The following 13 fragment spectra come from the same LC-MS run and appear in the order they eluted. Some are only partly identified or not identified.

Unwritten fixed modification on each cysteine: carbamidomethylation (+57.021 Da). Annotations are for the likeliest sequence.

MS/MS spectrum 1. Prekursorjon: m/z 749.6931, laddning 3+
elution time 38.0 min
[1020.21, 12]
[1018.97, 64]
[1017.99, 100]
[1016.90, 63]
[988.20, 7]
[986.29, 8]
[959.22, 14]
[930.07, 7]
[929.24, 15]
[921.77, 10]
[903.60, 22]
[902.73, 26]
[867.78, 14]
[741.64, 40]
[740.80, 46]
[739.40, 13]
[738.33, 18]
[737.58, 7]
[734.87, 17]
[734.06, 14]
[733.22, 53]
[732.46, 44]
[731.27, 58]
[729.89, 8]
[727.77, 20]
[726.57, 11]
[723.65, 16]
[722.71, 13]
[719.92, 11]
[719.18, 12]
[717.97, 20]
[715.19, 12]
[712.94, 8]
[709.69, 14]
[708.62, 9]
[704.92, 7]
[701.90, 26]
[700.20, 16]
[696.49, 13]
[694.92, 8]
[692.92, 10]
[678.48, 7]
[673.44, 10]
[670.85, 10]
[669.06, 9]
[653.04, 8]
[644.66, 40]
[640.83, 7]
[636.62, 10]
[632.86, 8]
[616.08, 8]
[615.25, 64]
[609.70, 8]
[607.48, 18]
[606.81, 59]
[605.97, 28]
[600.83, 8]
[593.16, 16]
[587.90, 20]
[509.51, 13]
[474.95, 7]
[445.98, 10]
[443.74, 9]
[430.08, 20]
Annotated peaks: y11^2 587.90, y14^2 738.33, y16^2 867.78, y19^2 1016.90, y19^3 678.48, b11^2 615.25
Sequence: TLDIAEEEATRPSSGEDVAEK, probability 0.85
Formula: C92H151N25O40 | Monoisotopic mass: 2246.0550 Da | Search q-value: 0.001

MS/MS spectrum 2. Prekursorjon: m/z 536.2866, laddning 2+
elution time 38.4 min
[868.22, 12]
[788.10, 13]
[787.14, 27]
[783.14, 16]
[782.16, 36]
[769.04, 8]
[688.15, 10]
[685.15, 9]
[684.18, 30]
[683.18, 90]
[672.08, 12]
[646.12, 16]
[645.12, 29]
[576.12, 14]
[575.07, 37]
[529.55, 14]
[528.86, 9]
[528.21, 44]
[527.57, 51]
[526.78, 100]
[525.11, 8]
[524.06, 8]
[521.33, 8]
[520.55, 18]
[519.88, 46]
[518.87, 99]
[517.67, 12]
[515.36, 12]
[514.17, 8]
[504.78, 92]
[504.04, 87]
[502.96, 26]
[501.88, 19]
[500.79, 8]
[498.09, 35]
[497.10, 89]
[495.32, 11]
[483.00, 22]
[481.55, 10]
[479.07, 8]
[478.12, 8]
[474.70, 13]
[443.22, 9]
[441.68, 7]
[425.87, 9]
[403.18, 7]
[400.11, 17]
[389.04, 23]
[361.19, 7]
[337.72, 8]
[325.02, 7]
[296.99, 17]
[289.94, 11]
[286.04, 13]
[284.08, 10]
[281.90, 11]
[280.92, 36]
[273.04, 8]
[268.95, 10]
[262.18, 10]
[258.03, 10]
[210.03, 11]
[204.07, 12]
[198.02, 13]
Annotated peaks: none made
Sequence: not identified

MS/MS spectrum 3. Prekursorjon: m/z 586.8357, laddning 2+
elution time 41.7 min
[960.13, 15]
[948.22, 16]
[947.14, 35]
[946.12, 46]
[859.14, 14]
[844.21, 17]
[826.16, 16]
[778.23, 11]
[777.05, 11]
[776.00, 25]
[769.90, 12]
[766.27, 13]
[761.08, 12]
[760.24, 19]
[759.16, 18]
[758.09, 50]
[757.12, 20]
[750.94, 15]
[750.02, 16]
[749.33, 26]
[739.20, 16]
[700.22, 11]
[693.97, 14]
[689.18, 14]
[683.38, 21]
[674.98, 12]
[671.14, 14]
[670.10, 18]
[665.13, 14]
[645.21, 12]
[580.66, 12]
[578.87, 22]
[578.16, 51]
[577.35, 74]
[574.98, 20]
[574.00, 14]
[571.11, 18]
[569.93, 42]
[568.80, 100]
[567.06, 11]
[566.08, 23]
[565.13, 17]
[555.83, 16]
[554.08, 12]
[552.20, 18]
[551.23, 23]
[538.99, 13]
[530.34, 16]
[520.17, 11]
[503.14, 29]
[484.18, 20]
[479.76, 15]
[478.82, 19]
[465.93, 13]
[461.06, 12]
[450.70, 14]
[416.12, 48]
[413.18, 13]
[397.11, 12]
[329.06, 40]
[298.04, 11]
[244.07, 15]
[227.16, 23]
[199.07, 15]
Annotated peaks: y3 329.06, y4 416.12, y5 503.14, y7 689.18, y8 760.24, b4 413.18, b5 484.18, prec-18^2 577.35
Sequence: SLLVAVSSSPGR, probability 0.55

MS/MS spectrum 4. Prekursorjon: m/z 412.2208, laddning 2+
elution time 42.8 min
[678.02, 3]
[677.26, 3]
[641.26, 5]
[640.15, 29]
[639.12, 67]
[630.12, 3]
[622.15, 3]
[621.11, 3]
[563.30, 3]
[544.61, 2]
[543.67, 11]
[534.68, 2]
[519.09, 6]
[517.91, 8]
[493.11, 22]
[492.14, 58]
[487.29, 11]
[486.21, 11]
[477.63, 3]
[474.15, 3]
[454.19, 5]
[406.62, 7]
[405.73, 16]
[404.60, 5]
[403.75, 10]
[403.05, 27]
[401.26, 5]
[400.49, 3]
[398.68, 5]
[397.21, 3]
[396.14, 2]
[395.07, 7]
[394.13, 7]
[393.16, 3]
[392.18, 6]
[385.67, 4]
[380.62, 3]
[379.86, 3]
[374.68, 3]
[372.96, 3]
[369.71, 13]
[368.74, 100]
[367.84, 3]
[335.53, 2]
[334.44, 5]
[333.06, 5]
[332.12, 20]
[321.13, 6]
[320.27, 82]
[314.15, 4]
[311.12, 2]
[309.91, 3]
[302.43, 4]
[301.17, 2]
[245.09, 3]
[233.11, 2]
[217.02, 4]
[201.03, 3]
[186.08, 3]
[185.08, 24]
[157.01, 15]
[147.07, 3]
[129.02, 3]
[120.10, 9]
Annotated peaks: y1 147.07, y4 492.14, y5 639.12, y5^2 320.27, y6^2 368.74, b2 185.08, b3 332.12, b6 677.26, y1-18 129.02, y4-18 474.15, b3-18 314.15, a2 157.01, prec-18^2 403.05, F immonium 120.10, y4 13C 493.11, y5 13C 640.15
Sequence: SPFPFTK, probability 0.85
Formula: C41H58N8O10 | Monoisotopic mass: 822.4276 Da | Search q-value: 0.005

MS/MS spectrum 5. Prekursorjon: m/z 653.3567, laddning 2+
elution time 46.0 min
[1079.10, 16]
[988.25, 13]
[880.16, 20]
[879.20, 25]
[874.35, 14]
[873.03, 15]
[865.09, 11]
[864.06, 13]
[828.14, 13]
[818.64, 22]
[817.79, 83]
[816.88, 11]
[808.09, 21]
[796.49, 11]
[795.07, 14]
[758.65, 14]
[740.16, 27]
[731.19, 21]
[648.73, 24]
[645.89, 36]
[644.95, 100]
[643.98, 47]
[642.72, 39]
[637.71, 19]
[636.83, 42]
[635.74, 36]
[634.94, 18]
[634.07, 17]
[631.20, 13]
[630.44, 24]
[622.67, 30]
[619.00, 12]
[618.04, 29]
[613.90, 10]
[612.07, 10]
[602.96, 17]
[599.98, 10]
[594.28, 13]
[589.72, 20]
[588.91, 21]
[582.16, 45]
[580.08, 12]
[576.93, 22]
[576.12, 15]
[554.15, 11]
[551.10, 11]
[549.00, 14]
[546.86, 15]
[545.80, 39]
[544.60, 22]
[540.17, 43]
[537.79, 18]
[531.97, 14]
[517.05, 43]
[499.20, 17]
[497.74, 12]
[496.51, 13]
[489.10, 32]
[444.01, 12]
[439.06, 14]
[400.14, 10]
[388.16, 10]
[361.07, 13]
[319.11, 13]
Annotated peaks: none made
Sequence: no confident match

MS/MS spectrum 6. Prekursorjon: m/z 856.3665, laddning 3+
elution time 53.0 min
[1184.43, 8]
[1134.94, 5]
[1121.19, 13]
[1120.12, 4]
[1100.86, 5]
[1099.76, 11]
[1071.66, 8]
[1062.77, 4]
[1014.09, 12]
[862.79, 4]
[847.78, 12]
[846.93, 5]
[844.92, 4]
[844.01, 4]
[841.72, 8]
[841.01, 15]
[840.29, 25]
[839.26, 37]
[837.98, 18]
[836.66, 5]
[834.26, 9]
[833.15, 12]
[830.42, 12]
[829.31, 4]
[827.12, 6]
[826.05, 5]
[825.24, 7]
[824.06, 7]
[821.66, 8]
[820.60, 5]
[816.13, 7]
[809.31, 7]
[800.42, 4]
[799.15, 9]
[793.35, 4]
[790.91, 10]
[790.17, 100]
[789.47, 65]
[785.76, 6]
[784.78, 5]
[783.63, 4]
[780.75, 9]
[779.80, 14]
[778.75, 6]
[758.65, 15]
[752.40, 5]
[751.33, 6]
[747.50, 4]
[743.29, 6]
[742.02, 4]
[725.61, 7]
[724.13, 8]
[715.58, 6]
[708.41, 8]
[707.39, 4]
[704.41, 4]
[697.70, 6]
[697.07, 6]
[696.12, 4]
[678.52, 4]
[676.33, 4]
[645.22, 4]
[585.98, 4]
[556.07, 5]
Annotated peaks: none made
Sequence: no confident match

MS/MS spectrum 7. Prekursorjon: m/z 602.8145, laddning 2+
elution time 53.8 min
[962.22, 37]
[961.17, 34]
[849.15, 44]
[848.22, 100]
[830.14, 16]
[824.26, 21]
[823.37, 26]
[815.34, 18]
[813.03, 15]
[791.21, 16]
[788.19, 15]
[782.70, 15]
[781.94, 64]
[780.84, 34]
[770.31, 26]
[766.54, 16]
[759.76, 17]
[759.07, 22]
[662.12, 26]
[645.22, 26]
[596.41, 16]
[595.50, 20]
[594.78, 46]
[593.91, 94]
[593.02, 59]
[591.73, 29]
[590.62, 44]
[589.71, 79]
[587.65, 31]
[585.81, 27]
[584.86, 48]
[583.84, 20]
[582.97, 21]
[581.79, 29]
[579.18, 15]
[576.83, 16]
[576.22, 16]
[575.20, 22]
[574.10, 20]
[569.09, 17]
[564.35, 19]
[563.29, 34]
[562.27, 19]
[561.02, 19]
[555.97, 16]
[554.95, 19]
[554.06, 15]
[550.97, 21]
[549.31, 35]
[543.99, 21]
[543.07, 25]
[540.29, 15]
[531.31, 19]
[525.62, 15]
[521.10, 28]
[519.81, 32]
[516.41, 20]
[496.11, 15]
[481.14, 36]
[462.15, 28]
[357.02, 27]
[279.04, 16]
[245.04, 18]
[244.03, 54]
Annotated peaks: y4 462.15, y5 561.02, y6 662.12, y7 791.21, y8 848.22, y9 961.17, y9^2 481.14, b2 244.03, b3 357.02, b5 543.07, y6-17 645.22, prec-18^2 593.91, y8 13C 849.15
Sequence: GWIGETVDSIK, probability 0.85
Formula: C54H85N13O18 | Monoisotopic mass: 1203.6136 Da | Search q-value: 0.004

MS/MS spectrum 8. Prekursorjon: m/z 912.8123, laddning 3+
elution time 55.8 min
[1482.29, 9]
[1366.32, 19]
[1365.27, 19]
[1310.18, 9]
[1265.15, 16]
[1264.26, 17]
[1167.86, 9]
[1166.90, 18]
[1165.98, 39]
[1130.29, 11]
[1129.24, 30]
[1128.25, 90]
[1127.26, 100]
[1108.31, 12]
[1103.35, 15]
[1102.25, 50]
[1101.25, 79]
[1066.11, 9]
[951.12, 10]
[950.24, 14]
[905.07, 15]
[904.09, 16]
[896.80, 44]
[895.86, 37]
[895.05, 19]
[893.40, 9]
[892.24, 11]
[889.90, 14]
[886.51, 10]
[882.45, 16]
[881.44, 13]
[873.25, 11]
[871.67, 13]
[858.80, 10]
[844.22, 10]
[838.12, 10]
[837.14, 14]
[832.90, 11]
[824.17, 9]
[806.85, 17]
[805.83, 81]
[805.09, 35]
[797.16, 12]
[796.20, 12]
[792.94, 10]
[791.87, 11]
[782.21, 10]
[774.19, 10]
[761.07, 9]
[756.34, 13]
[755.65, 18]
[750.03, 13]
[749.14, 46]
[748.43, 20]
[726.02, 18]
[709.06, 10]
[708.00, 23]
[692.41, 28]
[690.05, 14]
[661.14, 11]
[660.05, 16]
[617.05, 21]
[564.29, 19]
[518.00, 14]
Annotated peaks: none made
Sequence: unidentified

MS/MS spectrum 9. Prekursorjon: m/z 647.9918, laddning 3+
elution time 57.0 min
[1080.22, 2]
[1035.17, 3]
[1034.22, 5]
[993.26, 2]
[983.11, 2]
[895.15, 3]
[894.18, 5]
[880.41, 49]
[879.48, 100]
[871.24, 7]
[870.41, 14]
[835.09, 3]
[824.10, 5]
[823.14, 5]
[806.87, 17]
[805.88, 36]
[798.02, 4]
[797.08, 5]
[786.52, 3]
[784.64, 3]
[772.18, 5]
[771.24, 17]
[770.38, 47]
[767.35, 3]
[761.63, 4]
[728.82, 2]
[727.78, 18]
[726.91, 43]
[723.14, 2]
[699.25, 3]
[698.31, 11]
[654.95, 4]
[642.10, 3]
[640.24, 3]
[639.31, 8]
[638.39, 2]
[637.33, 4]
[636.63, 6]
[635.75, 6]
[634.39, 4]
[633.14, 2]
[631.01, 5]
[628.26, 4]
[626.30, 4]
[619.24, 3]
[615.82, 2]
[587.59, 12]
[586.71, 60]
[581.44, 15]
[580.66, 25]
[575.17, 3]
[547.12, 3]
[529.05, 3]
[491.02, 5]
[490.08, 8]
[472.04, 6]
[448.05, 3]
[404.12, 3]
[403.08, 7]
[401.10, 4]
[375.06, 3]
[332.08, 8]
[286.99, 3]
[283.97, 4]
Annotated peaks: y11^2 654.95, y12^2 698.31, y13^2 726.91, y14^2 770.38, y16^2 879.48, b4 403.08, b5 490.08, b6 547.12, b10 993.26, y16-18^2 870.41, y16-18^3 580.66, y16^3 or b12-18^2 586.71, y15^2 or b15^2 805.88, b4 13C 404.12
Sequence: AIFASGSPFDPVEYEGKK, probability 0.90
Formula: C90H132N20O28 | Monoisotopic mass: 1940.9520 Da | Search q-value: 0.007

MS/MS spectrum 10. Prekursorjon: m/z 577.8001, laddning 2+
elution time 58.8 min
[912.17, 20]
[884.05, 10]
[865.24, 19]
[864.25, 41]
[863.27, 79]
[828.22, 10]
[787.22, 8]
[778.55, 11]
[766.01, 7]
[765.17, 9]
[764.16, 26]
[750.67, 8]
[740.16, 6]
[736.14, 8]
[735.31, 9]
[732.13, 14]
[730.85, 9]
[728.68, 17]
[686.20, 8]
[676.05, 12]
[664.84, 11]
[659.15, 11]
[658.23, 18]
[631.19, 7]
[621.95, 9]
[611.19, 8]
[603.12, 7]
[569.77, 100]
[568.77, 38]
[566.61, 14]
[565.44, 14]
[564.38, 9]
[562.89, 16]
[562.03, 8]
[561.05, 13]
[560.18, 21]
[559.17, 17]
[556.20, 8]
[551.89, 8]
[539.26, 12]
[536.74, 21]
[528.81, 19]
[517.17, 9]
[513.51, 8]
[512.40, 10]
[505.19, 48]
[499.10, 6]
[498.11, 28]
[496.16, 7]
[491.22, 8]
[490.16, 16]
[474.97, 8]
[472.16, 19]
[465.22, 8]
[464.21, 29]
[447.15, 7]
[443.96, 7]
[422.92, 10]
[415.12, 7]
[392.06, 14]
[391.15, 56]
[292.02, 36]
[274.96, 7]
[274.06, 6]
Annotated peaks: y3 391.15, y4 490.16, y5 603.12, y6 732.13, y7 863.27, y8^2 496.16, b2 292.02, b3 422.92, b4 551.89, b6 764.16, b2-18 274.06, b2-17 274.96, prec-18^2 568.77, prec-17^2 569.77, y3 13C 392.06, b6 13C 765.17, y7 13C 864.25
Sequence: YQMELVPFK, probability 0.80

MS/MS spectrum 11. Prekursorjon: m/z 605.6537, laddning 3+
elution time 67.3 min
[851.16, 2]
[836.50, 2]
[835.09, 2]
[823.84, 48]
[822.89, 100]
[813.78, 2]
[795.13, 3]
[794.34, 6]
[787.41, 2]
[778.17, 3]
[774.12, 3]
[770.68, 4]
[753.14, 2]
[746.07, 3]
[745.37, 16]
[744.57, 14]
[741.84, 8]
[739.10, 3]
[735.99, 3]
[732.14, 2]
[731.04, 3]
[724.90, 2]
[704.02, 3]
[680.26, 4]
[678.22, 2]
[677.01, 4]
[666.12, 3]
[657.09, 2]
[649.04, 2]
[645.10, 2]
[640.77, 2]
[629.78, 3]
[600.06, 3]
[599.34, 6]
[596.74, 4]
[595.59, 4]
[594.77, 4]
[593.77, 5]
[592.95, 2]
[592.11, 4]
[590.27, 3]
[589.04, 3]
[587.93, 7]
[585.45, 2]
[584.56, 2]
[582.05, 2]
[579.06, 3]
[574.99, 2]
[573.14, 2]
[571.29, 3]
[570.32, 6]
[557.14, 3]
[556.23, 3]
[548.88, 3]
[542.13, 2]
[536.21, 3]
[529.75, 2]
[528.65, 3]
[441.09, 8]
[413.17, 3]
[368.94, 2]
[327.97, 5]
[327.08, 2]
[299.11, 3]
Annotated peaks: y12^2 745.37, y14^2 822.89, b14^2 741.84
Sequence: GIGVETLHYLNDGLWK, probability 0.98
Formula: C84H127N21O24 | Monoisotopic mass: 1813.9363 Da | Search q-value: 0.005

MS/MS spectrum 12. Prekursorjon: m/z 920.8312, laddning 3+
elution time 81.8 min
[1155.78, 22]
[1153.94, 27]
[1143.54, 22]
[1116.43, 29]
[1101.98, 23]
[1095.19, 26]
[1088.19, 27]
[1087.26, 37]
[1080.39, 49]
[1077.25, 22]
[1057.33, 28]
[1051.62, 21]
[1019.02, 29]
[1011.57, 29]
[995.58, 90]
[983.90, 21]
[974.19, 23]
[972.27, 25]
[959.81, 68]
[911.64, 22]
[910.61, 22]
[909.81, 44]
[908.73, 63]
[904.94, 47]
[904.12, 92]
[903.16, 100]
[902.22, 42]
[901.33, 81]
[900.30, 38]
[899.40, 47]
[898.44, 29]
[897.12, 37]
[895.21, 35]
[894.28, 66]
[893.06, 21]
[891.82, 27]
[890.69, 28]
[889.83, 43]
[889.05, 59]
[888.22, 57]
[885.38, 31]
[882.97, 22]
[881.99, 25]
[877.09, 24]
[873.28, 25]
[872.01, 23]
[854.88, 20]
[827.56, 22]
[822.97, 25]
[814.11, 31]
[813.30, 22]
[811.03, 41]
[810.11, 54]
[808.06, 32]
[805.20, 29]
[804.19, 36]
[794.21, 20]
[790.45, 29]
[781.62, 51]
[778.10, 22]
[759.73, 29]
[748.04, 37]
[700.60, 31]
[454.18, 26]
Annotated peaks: none made
Sequence: no reliable match

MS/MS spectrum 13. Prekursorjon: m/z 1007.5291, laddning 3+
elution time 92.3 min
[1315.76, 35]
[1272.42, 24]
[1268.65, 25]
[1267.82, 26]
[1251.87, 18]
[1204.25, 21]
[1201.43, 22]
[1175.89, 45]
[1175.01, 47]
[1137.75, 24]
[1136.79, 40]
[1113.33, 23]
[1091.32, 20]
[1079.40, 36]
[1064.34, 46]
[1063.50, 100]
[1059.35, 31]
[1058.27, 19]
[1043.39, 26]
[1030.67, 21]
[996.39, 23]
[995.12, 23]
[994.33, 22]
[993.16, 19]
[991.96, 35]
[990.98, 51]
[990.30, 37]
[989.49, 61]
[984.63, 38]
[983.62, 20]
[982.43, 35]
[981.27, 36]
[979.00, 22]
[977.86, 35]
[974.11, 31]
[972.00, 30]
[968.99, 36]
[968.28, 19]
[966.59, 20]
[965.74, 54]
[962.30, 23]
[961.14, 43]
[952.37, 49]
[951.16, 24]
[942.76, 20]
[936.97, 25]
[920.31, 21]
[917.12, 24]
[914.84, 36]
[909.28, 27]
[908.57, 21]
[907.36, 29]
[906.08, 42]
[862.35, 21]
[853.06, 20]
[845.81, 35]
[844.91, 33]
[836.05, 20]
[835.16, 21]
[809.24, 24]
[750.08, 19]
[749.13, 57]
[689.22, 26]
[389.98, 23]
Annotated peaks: none made
Sequence: no peptide assigned

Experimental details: Proteins were subjected to digestion with trypsin. Fragmented by CID. Fragment m/z values are accurate only to about 0.5.